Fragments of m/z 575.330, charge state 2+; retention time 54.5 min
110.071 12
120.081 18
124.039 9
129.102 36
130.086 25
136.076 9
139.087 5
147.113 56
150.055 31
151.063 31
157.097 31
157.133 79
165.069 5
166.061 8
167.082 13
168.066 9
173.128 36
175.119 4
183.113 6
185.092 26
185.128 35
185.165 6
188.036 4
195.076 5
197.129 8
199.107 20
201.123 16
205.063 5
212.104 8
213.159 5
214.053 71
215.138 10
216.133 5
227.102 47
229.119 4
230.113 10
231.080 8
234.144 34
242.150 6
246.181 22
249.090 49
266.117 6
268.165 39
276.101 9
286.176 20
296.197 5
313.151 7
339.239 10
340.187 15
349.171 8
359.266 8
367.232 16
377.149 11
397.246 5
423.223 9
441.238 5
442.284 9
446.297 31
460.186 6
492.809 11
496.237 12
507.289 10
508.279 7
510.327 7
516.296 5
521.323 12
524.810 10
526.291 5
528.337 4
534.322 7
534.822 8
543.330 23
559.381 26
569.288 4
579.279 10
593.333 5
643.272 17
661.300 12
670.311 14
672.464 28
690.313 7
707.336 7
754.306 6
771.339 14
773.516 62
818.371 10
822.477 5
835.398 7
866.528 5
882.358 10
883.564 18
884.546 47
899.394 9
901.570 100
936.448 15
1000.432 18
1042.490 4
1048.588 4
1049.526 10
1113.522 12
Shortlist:
1. TM(ox)QTLLSLVK - high, 99%
PTMs: oxidation on M2
Elemental formula: C50H92N12O16S
Monoisotopic mass: 1148.6475 Da
Explained intensity: 38%
Bond coverage: 9 of 9
Taxon: Mus musculus
Neutral mass: 1148.645 Da
Order not shown by the fragments: none
Marked peaks: 901.57 y8 | 773.52 y7 | 147.11 y1 | 249.09 b2 | 884.55 y8-NH3 | 129.10 y1-H2O | 446.30 y4 | 672.46 y6 | 185.09 b2-CH4SO | 559.38 y5 | 130.09 y1-NH3 | 543.33 parent-CH4SO++ | 246.18 y2 | 883.56 y8-H2O | 492.81 y9-CH4SO++ | 377.15 b3 | 524.81 y9++ | 442.28 y8-H2O++ | 359.27 y3 | 231.08 b2-H2O | 313.15 b3-CH4SO | 460.19 b4-H2O | 516.30 y9-NH3++
Further peaks fit a co-eluting peptide: ALTVPELTQQM(ox)FDSK (3+, m/z 575.29): 185.13 b2 | 234.14 y2 | 286.18 b3 | 349.17 y3 | 496.24 y4 | 643.27 y5 | 771.34 y6 | 899.39 y7 | 1113.52 y9

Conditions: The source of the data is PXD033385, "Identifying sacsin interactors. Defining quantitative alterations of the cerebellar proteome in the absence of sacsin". The study's record names Homo sapiens and Mus musculus. Enzyme: trypsin. For these spectra the fragmentation method was HCD.